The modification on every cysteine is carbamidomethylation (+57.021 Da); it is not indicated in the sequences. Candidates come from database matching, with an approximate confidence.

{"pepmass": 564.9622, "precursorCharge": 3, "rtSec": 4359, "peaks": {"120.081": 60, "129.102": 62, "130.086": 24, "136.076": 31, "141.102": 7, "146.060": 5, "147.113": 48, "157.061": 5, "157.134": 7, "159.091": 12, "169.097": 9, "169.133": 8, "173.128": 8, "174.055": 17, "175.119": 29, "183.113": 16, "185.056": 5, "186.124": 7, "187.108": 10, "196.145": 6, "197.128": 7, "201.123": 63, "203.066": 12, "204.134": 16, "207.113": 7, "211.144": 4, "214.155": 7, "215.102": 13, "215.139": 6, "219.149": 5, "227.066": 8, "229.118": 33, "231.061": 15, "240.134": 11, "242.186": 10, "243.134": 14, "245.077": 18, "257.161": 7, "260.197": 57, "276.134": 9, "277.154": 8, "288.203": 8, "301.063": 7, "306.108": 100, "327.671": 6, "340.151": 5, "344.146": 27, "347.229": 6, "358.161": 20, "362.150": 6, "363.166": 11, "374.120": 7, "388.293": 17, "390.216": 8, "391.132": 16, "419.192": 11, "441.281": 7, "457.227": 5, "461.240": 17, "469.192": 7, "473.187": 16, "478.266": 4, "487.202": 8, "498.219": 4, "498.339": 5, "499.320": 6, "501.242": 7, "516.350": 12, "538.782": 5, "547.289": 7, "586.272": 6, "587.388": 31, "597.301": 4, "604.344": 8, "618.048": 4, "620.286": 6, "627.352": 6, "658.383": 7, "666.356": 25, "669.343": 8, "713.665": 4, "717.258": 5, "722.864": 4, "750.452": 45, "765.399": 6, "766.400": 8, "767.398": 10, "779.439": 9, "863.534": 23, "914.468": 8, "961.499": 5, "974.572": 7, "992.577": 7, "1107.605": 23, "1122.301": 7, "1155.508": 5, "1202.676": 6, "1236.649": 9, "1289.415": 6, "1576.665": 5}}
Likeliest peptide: IDDLEDELYAQKLK (very high)
Mods: none
Elemental formula: C75H121N17O27
Calculated mass: 1691.8618 Da
Matched intensity: 45%
Measured neutral mass: 1691.865 Da
Stretches of unproven order: I1-D2
Matched peaks: y1 147.113, y2 260.197, y3 388.293, y4 516.350, y5 587.388, y6 750.452, y7 863.534, y8 992.577, y9 1107.605, y10 1236.649, b2 229.118, b3 344.146, b4 457.227, b5 586.272, y1-H2O 129.102, y1-NH3 130.086, y2-H2O 242.186, y4-H2O 498.339, y4-NH3 499.320, y8-H2O 974.572, a2 201.123, int DLE-H2O 340.151, int DLE 358.161, int YAQ 363.166, int EDE 374.120, int AQKL 441.281, int DDLE 473.187, int LEDE 487.202, imm(Y) 136.076

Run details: This one is from Homo sapiens. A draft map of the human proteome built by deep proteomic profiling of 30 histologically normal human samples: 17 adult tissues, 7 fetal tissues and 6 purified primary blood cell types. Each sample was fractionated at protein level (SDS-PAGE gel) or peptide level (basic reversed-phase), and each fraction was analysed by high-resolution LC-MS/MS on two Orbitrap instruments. Experimental condition: clinical group: histologically normal; time: fetal; material: heart; extract: basic reversed-phase peptide fractionation; method: basic reversed-phase fractionation, LTQ Orbitrap Elite; fraction: 11. How were the ions fragmented? By HCD.